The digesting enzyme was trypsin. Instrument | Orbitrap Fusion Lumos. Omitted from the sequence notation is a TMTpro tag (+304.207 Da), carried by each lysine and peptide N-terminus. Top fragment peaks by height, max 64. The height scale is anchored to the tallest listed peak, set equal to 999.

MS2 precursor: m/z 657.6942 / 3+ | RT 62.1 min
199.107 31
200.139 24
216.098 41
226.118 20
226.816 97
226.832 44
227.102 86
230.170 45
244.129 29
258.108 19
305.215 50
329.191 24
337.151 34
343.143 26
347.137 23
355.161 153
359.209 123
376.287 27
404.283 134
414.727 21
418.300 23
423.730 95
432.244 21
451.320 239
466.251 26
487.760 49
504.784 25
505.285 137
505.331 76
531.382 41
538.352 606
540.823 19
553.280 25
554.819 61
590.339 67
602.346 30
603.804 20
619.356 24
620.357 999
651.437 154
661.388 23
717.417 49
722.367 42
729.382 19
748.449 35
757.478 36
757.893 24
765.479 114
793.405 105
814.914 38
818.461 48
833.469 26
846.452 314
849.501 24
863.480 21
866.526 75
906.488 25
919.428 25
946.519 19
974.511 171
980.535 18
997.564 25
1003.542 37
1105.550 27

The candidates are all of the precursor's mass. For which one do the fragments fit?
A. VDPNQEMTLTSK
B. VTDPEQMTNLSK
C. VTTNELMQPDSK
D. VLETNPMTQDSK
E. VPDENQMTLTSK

Candidate B. The counts of b and y ions that match are 3 for A, 13 for B, 4 for C, 3 for D and 3 for E.

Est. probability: 99%
Explained peaks: 199.107 (internal-PE-CO), 216.098 (internal-TN), 227.102 (internal-PE), 258.108 (internal-EQ), 305.215 (tag ion), 337.151 (internal-PEQ-H2O), 347.137 (internal-MTN), 355.161 (internal-PEQ), 376.287 (a(1)), 404.283 (b(1)), 451.320 (y(1)), 505.331 (b(2)), 538.352 (y(2)), 602.346 (b(3)-H2O), 620.357 (b(3)), 651.437 (y(3)), 717.417 (b(4)), 748.449 (y(4)-NH3), 765.479 (y(4)), 818.461 (a(5)), 846.452 (b(5)), 849.501 (y(5)-NH3), 866.526 (y(5)), 946.519 (a(6)), 974.511 (b(6)), 980.535 (y(6)-NH3), 997.564 (y(6)), 1105.550 (b(7))
Likely also present: LLPEHDVAYDGNPLAQQHGPR, 4+, precursor 658.60. Ions: 329.191 (y(3)), 466.251 (y(4)), 531.382 (b(2)), 722.367 (y(6)), 757.478 (b(4)), 793.405 (y(7)), 906.488 (y(8)), 1003.542 (y(9))